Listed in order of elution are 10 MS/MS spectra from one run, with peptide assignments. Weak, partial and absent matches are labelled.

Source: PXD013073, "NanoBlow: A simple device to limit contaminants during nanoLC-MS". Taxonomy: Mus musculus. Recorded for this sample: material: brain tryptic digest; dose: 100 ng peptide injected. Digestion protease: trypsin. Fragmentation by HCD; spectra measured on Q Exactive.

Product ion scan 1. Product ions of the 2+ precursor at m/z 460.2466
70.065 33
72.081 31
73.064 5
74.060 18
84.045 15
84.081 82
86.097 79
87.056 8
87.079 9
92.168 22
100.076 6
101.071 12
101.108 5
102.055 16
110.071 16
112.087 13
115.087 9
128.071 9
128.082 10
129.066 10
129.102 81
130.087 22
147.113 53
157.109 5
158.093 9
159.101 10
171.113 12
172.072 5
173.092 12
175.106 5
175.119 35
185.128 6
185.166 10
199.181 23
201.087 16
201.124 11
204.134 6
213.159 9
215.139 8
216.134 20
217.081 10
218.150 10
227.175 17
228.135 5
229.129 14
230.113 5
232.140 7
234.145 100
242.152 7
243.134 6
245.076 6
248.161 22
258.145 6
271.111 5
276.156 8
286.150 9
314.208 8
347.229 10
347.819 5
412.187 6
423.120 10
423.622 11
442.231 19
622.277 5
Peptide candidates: no reliable match

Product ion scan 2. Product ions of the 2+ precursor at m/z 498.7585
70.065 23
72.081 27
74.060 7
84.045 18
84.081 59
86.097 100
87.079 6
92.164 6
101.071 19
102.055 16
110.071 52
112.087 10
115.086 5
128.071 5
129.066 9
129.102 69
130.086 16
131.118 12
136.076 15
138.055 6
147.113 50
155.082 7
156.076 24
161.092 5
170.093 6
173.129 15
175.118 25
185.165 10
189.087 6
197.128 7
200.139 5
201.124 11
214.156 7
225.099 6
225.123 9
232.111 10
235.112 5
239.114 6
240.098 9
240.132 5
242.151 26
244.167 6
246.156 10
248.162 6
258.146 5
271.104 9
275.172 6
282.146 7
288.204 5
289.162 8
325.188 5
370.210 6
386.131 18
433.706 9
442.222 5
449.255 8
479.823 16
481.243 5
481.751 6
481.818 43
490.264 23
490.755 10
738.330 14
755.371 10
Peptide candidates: not identified

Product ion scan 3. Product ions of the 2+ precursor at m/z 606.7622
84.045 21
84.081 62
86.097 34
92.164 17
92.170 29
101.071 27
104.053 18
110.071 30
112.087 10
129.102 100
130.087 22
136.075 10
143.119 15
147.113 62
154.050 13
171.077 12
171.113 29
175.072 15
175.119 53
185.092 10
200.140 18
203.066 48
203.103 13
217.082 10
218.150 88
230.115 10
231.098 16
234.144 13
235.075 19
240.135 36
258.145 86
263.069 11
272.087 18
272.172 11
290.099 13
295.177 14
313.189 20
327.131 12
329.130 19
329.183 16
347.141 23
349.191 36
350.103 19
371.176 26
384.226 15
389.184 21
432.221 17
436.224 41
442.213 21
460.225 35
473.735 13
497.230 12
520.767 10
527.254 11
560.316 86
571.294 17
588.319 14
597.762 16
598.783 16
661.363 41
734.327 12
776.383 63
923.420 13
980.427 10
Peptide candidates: no peptide assigned

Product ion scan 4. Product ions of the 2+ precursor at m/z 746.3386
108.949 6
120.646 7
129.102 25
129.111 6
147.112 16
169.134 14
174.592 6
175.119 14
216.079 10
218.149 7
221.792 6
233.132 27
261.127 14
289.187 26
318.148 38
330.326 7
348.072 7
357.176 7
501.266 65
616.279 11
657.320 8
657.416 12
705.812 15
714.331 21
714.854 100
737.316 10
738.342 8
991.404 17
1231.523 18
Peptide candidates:
- M[+15.9949]LGGDEEKDPDAAK (strong)
Error: +4.5 ppm
Backbone bonds with an ion: 6 of 13
Ion assignments:
108.949 6 n/a
120.646 7 n/a
129.102 25 y1-H2O
129.111 6 n/a
147.112 16 y1
169.134 14 n/a
174.592 6 n/a
175.119 14 n/a
216.079 10 n/a
218.149 7 y2
221.792 6 n/a
233.132 27 a2
261.127 14 b2
289.187 26 y3
318.148 38 b3
330.326 7 n/a
348.072 7 n/a
357.176 7 n/a
501.266 65 y5
616.279 11 y12^2
657.320 8 n/a
657.416 12 n/a
705.812 15 n/a
714.331 21 p-CH4SO^2
714.854 100 n/a
737.316 10 n/a
738.342 8 n/a
991.404 17 b9
1231.523 18 n/a

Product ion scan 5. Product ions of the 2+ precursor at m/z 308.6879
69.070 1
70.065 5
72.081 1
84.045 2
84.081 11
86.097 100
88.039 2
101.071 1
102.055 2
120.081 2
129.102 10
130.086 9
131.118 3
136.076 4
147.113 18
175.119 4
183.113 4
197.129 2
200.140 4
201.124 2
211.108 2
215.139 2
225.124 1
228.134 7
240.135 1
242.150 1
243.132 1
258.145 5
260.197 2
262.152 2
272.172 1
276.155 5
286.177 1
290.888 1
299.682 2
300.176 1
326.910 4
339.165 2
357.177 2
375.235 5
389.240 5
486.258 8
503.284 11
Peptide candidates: not identified

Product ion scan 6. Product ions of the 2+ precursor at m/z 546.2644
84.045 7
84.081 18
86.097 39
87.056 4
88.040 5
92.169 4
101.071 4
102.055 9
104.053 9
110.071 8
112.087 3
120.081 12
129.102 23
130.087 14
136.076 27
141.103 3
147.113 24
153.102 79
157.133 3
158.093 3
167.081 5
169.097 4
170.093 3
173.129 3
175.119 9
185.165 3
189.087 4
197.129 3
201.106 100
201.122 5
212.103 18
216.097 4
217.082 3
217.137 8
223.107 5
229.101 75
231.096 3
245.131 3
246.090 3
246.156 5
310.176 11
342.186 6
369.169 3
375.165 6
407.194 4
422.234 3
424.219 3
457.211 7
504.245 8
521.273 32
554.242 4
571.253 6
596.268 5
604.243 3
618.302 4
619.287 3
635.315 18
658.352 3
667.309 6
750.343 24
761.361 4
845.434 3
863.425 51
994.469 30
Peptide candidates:
- PMIDNPNYK (strong)
Error: +2.3 ppm
Backbone bonds with an ion: 8 of 8
Ion assignments:
84.045 7 n/a
84.081 18 immonium K-NH3
86.097 39 immonium L/I
87.056 4 immonium N
88.040 5 immonium D
92.169 4 n/a
101.071 4 n/a
102.055 9 n/a
104.053 9 immonium M
110.071 8 n/a
112.087 3 n/a
120.081 12 n/a
129.102 23 y1-H2O
130.087 14 y1-NH3
136.076 27 immonium Y
141.103 3 n/a
147.113 24 y1
153.102 79 n/a
157.133 3 n/a
158.093 3 n/a
167.081 5 n/a
169.097 4 n/a
170.093 3 n/a
173.129 3 n/a
175.119 9 n/a
185.165 3 n/a
189.087 4 n/a
197.129 3 n/a
201.106 100 a2
201.122 5 n/a
212.103 18 int(NP)
216.097 4 n/a
217.082 3 n/a
217.137 8 int(MI-CO)
223.107 5 n/a
229.101 75 b2
231.096 3 n/a
245.131 3 int(MI)
246.090 3 n/a
246.156 5 n/a
310.176 11 y2
342.186 6 b3
369.169 3 n/a
375.165 6 int(PNY)
407.194 4 y3-NH3
422.234 3 n/a
424.219 3 y3
457.211 7 b4
504.245 8 y4-NH3
521.273 32 y4
554.242 4 n/a
571.253 6 b5
596.268 5 n/a
604.243 3 n/a
618.302 4 n/a
619.287 3 n/a
635.315 18 y5
658.352 3 n/a
667.309 6 n/a
750.343 24 y6
761.361 4 n/a
845.434 3 n/a
863.425 51 y7
994.469 30 y8

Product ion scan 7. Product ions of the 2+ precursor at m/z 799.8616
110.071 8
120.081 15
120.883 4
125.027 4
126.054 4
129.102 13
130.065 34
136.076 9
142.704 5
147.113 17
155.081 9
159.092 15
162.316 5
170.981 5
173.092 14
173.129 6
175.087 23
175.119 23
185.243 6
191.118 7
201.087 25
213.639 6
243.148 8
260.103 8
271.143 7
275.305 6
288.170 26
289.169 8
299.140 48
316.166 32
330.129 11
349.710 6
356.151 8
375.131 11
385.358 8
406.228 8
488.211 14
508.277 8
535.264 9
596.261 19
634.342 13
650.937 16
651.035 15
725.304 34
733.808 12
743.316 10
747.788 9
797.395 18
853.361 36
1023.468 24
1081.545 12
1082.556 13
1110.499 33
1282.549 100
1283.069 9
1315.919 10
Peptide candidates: no peptide assigned

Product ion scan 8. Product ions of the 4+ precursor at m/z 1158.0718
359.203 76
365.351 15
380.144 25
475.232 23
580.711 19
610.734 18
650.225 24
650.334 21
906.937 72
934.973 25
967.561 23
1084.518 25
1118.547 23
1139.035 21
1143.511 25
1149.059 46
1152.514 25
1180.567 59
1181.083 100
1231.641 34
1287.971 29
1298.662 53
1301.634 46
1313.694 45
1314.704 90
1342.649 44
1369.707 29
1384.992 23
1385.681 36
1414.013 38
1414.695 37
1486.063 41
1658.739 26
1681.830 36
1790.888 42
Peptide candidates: not identified

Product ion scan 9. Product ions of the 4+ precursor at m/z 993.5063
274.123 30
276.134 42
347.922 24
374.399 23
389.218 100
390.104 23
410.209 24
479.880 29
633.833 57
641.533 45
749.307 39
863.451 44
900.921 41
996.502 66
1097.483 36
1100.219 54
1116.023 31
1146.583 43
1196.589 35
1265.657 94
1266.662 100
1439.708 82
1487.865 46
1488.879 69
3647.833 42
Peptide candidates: no peptide assigned

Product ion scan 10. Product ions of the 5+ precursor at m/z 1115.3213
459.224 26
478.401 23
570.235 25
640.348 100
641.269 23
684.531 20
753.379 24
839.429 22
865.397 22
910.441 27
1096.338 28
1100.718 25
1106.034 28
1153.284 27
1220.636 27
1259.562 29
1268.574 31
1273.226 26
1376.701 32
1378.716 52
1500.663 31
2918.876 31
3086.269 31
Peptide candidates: no reliable match